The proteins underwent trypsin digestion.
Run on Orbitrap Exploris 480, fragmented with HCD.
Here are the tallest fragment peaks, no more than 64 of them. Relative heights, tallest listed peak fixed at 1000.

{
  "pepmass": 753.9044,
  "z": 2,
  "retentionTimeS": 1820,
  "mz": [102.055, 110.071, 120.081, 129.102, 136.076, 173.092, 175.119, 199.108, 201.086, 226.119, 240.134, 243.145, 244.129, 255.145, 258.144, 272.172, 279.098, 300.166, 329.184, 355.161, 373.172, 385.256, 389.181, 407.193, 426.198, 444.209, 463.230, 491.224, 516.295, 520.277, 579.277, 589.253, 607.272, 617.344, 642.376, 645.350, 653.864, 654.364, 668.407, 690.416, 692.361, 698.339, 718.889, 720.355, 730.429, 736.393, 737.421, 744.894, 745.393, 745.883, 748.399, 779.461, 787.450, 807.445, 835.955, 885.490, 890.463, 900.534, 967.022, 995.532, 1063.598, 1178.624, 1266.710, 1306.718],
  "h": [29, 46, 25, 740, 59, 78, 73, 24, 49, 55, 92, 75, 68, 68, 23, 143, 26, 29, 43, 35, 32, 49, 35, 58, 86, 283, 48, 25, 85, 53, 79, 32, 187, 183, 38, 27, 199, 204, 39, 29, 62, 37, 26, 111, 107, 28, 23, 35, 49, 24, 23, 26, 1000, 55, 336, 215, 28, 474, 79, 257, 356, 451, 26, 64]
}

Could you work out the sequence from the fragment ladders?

At charge 2+, a precursor m/z of 753.9044 gives a neutral mass of 1505.794 Da.

y ions: C-terminus first, starting mass water plus a proton (19.018):
y1 175.119: +156.101 = R
y2 272.172: +97.053 = P
y3 385.256: +113.084 = L/I
y4 516.295: +131.039 = M
y5 617.344: +101.049 = T
y6 730.429: +113.085 = L/I
y7 787.450: +57.021 = G
y8 900.534: +113.084 = L/I
y9 1063.598: +163.064 = Y
y10 1178.624: +115.026 = D
y11 1306.718: +128.094 = K
The whole peptide (MH+) lies 200.08 above the last y ion, matching a gap, perhaps A + E

b ions read from the N-terminal end; the starting point is a proton (1.007):
b2 201.086: +200.079 = a gap, perhaps A + E, or C + P
b3 329.184: +128.098 = K
b4 444.209: +115.025 = D
b5 607.272: +163.063 = Y
b6 720.355: +113.083 = L/I
b8 890.463: +170.108 = a gap, perhaps A + V, or G + L/I

These steps get as far as <200.079>KDYLGLTMLPR, leaving the gaps open. Mass does not tell L from I, so L stands for either.

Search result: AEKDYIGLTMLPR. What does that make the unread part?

Gap 200.079 -> AE (200.080)
The whole peptide comes to 1505.791 Da, against 1505.794 measured.

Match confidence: 0.99
Peak identities: immonium E 102.055, immonium Y 136.076, a2 173.092, y1 175.119, b2 201.086, int. EK-H2O 240.134, int. KD 244.129, y2-NH3 255.145, int. EK 258.144, y2 272.172, int. DY 279.098, b3 329.184, int. EKD-H2O 355.161, int. EKD 373.172, y3 385.256, int. KDY 407.193, b4-H2O 426.198, b4 444.209, y4 516.295, int. KDYI 520.277, a5 579.277, b5 607.272, y5 617.344, y11-NH3^2+ 645.350, y11^2+ 653.864, y11^2+ 13C 654.364, a6 692.361, b6 720.355, y6 730.429, parent-H2O^2+ 744.894, parent-NH3^2+ 745.393, y7 787.450, b8 890.463, y8 900.534, y9 1063.598, y10 1178.624, y11 1306.718